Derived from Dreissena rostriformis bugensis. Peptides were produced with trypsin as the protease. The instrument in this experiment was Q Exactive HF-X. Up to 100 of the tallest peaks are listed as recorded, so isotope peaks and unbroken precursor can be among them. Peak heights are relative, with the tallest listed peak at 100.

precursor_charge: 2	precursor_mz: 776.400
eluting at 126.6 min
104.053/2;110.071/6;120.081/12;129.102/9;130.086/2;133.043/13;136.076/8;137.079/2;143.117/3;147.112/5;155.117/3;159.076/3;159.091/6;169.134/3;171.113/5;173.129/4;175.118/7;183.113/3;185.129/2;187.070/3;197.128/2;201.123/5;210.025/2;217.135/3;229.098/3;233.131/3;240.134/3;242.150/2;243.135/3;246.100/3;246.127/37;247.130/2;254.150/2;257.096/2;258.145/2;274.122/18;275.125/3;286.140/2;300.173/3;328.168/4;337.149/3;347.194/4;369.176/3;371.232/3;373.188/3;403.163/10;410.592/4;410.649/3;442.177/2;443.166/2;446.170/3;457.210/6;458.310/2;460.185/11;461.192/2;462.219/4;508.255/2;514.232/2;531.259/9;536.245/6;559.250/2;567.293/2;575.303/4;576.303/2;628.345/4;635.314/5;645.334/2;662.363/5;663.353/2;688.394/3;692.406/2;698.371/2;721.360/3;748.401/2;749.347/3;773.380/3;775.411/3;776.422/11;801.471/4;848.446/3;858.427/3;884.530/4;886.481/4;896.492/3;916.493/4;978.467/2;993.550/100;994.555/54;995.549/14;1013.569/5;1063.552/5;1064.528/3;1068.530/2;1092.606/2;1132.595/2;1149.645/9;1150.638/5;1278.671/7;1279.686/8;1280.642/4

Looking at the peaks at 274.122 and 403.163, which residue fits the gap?
Observed 129.041, residue mass 129.043, matched to glutamate (E).

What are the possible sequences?
- C[Carbamidomethyl]LEGVPGFAYVIAR (prob. 0.99)

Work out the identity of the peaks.
993.550: y9
994.555: y9 isotope
246.127: a2
274.122: b2
995.549: y9 2nd isotope
133.043: a1
120.081: imm F
460.185: b4
403.163: b3
531.259: a5
1149.645: y11
136.076: imm Y
175.118: y1
1278.671: y12
536.245: int PGFAY
635.314: int PGFAYV
896.492: y8
187.070: int EG
243.135: int LE
169.134: int VP-28
275.125: b2 isotope
159.076: int EG-28
373.188: int PGFA
286.140: int EGV
442.177: b4-18
559.250: b5
197.128: int VP
254.150: int GVP
1132.595: y11-17
692.406: y6
458.310: y4
247.130: a2 isotope
1092.606: y10
461.192: b4 isotope
137.079: imm Y isotope
185.129: int IA

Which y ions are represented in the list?
y1, y4, y6, y8, y9, y10, y11 and y12.

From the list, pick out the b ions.
b2, b3, b4 and b5.

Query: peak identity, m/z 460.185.
At m/z 460.185 the ion is b4, which denotes the first 4 residues (CLEG), charge 1+.